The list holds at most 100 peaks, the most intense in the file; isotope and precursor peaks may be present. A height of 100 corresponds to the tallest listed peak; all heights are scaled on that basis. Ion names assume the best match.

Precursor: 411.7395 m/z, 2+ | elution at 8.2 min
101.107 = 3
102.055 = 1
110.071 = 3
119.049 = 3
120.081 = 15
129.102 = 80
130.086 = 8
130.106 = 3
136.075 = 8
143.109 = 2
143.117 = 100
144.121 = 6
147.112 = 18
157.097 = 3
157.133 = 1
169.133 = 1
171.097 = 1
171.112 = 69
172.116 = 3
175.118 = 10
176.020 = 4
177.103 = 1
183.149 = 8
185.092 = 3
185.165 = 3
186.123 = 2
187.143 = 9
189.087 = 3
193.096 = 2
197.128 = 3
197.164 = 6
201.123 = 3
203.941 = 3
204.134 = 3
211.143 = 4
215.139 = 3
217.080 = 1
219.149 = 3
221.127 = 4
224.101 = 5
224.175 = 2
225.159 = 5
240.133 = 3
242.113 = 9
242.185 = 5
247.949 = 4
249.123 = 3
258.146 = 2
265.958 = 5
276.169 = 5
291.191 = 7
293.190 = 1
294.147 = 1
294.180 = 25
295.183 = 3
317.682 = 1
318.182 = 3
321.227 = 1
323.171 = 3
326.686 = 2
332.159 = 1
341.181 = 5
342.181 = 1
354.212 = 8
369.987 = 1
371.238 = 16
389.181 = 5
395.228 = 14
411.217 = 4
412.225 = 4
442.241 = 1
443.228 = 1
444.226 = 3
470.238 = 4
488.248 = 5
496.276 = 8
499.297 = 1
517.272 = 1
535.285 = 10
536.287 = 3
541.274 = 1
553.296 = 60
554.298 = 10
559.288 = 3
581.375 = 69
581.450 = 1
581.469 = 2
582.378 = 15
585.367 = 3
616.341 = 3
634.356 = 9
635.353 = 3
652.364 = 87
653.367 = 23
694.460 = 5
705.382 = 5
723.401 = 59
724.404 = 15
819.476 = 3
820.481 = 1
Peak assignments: 147.112 y1, 294.180 y2, 395.228 y3, 496.276 y4, 553.296 y5, 652.364 y6, 326.686 y6(2+), 723.401 y7, 171.112 b2, 129.102 y1-18, 130.086 y1-17, 276.169 y2-18, 535.285 y5-18, 634.356 y6-18, 317.682 y6-18(2+), 143.117 a2, 242.185 a3, 157.097 internal-VG, 221.127 internal-TF-28, 240.133 internal-VGT-18, 249.123 internal-TF, 258.146 internal-VGT, 101.107 imm K, 120.081 imm F, 130.106 y1-18 isotope, 144.121 a2 isotope, 172.116 b2 isotope, 295.183 y2 isotope, 536.287 y5-18 isotope, 554.298 y5 isotope, 635.353 y6-18 isotope, 653.367 y6 isotope, 724.404 y7 isotope
Top candidate: VAVGTTFK - secure, 99%
Theoretical neutral mass: 821.4647 Da | Error: -0.3 ppm | Matched intensity: 68% | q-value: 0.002 | Source protein: Protein disulfide-isomerase 2 (pdi2, Q54EN4) | Species: Dictyostelium discoideum | Observed mass: 821.464 Da | Order taken from the database: none

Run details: The study covers Dictyostelium discoideum and Salmonella enterica subsp. enterica serovar Typhimurium str. 14028S. Sample conditions: fraction: gel slice 7. Proteolysis: trypsin. MS instrument: Q Exactive | fragmentation: HCD.